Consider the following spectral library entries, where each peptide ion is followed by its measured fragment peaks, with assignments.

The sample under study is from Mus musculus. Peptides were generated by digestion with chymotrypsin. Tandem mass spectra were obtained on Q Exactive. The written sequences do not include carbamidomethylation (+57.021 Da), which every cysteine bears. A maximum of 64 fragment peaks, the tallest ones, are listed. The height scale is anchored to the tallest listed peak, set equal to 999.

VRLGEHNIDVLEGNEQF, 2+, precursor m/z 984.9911
[136.076, 89]
[155.082, 425]
[165.055, 53]
[166.086, 86] y(1)
[182.082, 97]
[226.155, 94]
[229.155, 484]
[240.097, 93] internal EQ-H2O
[243.134, 55] internal LE
[254.149, 215]
[256.177, 54] b(2)
[258.108, 77] internal EQ
[260.160, 49]
[276.135, 290] y(2)-H2O
[277.118, 262] y(2)-NH3
[283.104, 78] internal EGN-H2O
[284.087, 64]
[294.145, 105] y(2)
[301.114, 176] internal EGN
[350.347, 80]
[350.387, 96]
[369.178, 332]
[403.717, 102]
[412.147, 199]
[430.161, 67]
[435.225, 72]
[482.258, 106]
[517.772, 794] b(9)(2+)
[555.325, 196] b(5)
[567.308, 424] b(10)(2+)
[623.849, 229] b(11)(2+)
[682.367, 61]
[688.371, 364] b(12)(2+)
[692.388, 105] b(6)
[693.375, 92]
[711.363, 101]
[725.377, 77]
[741.323, 78]
[773.900, 205] b(14)(2+)
[806.427, 180] b(7)
[824.445, 189]
[836.406, 66]
[837.385, 67]
[838.423, 288] b(15)(2+)
[842.461, 640]
[891.518, 272] a(8)
[902.951, 220]
[919.511, 241] b(8)
[977.463, 67]
[1017.525, 90]
[1034.540, 999] b(9)
[1133.606, 425] b(10)
[1218.724, 132]
[1219.700, 95]
[1246.687, 360] b(11)
[1347.732, 80] a(12)
[1375.741, 375] b(12)
[1376.749, 393] b(12) isotope
[1432.743, 190] b(13)
[1546.802, 73] b(14)
[1548.734, 77]
[1647.831, 100]
[1675.865, 90]
[1676.832, 168]
Probability correct: 99%